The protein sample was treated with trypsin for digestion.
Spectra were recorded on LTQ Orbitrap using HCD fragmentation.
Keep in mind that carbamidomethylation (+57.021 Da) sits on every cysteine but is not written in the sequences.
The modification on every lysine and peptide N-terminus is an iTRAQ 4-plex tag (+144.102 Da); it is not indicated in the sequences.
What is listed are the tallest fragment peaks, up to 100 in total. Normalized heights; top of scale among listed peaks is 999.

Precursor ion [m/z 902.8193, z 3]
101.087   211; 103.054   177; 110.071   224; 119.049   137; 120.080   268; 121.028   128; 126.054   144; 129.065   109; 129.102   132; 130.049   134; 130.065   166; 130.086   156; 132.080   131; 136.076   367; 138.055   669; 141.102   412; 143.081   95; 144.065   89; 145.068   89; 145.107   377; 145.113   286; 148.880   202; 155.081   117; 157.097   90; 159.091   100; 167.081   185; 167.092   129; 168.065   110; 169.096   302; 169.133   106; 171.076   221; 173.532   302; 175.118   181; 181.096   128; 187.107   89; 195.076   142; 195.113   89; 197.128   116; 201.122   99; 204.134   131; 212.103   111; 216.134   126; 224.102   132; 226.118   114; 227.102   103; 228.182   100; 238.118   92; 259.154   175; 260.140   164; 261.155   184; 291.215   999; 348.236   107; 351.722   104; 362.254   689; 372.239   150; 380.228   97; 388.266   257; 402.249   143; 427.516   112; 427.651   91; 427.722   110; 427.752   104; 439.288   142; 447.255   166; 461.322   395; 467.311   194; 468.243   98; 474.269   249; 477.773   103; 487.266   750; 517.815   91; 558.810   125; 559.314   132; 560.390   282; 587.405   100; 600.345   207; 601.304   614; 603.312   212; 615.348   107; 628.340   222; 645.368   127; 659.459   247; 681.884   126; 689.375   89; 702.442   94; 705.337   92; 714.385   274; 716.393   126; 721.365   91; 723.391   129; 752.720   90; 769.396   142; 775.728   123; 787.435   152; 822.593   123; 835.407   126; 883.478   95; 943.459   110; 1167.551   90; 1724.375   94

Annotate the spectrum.
110.071 -> imm H; 136.076 -> imm Y; 259.154 -> b1; 291.215 -> y1; 362.254 -> y2; 372.239 -> b2; 461.322 -> y3; 468.243 -> internal PALAD; 487.266 -> b3; 560.390 -> y4; 601.304 -> b4; 659.459 -> y5; 681.884 -> y11 2+; 769.396 -> b6

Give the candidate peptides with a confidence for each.
1. NIDNPALADIYTEHAHQVVVAK (very strong)

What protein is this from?
WD repeat-containing protein 1 (WDR1, O75083), residues 44 to 65.

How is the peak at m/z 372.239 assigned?
The ion b2 gives the peak at m/z 372.239; it corresponds to the first 2 residues (NI), charge 1+.

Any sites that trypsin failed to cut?
Zero.